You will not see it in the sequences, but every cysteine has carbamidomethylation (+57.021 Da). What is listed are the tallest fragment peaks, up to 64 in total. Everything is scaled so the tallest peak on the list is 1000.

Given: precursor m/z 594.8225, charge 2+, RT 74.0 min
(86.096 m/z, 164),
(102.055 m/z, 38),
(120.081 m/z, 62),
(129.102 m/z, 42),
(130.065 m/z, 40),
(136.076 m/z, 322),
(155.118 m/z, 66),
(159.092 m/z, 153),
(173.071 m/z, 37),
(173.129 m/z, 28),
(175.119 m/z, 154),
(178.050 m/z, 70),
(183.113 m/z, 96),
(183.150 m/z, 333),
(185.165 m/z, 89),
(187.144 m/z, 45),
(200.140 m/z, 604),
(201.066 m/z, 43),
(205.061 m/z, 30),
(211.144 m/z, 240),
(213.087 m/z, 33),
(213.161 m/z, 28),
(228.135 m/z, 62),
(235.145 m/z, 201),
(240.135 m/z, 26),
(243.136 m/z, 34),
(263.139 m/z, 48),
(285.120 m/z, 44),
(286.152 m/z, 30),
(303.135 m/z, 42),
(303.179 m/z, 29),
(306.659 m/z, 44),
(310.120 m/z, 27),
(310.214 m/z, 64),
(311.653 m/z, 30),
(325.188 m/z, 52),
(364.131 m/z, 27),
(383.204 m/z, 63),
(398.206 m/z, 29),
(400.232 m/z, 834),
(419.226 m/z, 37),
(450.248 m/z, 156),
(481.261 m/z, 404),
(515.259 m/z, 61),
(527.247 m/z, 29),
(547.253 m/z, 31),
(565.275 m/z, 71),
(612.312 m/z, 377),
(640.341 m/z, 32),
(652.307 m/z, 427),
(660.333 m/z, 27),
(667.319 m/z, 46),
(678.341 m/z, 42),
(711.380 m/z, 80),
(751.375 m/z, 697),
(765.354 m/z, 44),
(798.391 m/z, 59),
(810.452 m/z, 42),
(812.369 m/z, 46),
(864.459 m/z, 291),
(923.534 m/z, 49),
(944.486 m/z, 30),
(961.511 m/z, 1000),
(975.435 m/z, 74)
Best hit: NLPLVSDFQR (high)
Mods: none
Chemical formula: C53H85N15O16
Theoretical neutral mass: 1187.6299 Da
Cleavages seen: 8 of 9
Protein's organism: Pisum sativum
Explained peaks: 86.096 (imm(L/I)), 120.081 (imm(F)), 175.119 (y(1)), 183.150 (internal LP-CO), 185.165 (internal LV-CO), 200.140 (a(2)), 211.144 (internal LP), 213.161 (internal LV), 228.135 (b(2)), 286.152 (y(2)-NH3), 303.179 (y(2)), 310.214 (internal PLV), 325.188 (b(3)), 450.248 (y(3)), 481.261 (y(8) 2+), 565.275 (y(4)), 652.307 (y(5)), 751.375 (y(6)), 864.459 (y(7)), 944.486 (y(8)-NH3), 961.511 (y(8))

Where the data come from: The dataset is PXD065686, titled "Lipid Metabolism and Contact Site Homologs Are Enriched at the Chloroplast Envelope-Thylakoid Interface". Source organism: Lathyrus oleraceus. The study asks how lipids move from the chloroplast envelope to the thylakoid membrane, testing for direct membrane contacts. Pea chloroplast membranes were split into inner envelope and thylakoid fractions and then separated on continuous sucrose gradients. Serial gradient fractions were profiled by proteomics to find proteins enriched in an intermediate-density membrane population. Experimental condition: material: chloroplast membrane fraction; extract: sucrose gradient membrane fraction, in-gel tryptic digest. The proteins were cleaved with trypsin. Acquired on Orbitrap Eclipse.